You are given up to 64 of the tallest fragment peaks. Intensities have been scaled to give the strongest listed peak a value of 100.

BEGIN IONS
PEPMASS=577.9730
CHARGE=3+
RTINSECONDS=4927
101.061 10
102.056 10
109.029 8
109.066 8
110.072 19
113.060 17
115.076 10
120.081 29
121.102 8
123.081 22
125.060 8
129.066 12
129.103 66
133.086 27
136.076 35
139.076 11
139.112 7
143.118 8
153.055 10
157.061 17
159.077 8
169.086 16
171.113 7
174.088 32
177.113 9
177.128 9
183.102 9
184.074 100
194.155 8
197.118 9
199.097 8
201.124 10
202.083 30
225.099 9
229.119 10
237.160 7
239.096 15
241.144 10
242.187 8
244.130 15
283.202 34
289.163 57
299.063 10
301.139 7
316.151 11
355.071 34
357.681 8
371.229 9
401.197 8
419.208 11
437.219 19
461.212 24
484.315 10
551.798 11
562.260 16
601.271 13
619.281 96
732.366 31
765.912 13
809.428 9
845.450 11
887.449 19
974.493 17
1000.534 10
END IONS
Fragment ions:
- 102.056: immonium E
- 143.118: LG-28 internal
- 159.077: GT internal
- 171.113: LG internal
- 174.088: a2
- 184.074: b2-18
- 201.124: DL-28 internal
- 202.083: b2
- 229.119: DL internal
- 242.187: LK internal
- 289.163: y2
- 301.139: y6-18(2+)
- 316.151: SDL internal
- 357.681: y7-18(2+)
- 371.229: LKE internal
- 461.212: y4
- 484.315: LLKE internal
- 551.798: y10(2+)
- 562.260: y5
- 601.271: y6-18
- 619.281: y6
- 732.366: y7
- 765.912: y14(2+)
- 809.428: y15(2+)
- 845.450: y8
- 887.449: b8
- 974.493: y9
- 1000.534: b9
Proposed peptide: NSSDLLKELLGTGDNR
Certainty: very high, 99%
Other possibilities: nothing close
Chemical formula: C71H122N22O28 | Precursor error: +10.0 ppm | From protein: Proenkephalin-A (Penk, P22005) | Location: 152-167 | Order not fixed by the main ion series: S3-L6, G13-D14, N15-R16

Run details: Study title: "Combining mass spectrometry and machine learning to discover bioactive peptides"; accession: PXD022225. The sample derives from Mus musculus. Peptidome map of seven metabolically active mouse tissues (liver, muscle, ileum, brain, pancreas, epididymal and subcutaneous fat) from four diabetes-research mouse groups: leptin receptor-deficient db/db versus db/+ on C57BL/KS, and C57BL/6J on low-fat versus high-fat diet, with 12 animals per group. The data were used to train a machine learning model that ranks candidate bioactive peptides, some of which were then tested for function. Conditions of this sample: material: brain; strain: C57BL/KS; genotype: Lepr db/+; health: lean control; time: age 15 weeks. No enzymatic digestion preceded the measurement of these peptides. Fragmentation | HCD.